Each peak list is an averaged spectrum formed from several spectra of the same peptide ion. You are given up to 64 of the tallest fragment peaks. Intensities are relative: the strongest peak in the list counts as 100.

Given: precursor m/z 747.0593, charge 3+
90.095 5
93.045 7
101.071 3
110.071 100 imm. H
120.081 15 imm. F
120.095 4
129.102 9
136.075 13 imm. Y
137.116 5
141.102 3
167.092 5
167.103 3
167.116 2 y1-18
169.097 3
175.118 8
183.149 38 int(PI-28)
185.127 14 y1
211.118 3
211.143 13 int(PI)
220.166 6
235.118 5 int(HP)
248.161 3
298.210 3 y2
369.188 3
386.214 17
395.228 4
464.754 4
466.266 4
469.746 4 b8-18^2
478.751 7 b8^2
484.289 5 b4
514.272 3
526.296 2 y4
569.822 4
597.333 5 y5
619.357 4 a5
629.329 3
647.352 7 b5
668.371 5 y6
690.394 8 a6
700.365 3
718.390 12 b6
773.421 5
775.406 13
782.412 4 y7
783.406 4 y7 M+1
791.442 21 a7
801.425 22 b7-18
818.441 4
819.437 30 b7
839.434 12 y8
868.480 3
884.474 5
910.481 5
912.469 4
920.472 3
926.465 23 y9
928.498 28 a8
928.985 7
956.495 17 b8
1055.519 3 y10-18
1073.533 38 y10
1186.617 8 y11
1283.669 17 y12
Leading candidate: R[+10.0083]VFAYATHPIFSGNAANNLR[+10.0083] (confident)
Mods: a heavy SILAC label on R1 and a heavy SILAC label on R20
Elemental formula: C88[13C]12H151N23[15N]8O27
Bonds covered: 15 of 19
From protein: Ribose-phosphate pyrophosphokinase (prs, P0A717)
Protein positions: 243-262
Order not fixed by the main ion series: R1-A4

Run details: The sample material stems from Escherichia coli. Ion dissociation was performed by HCD.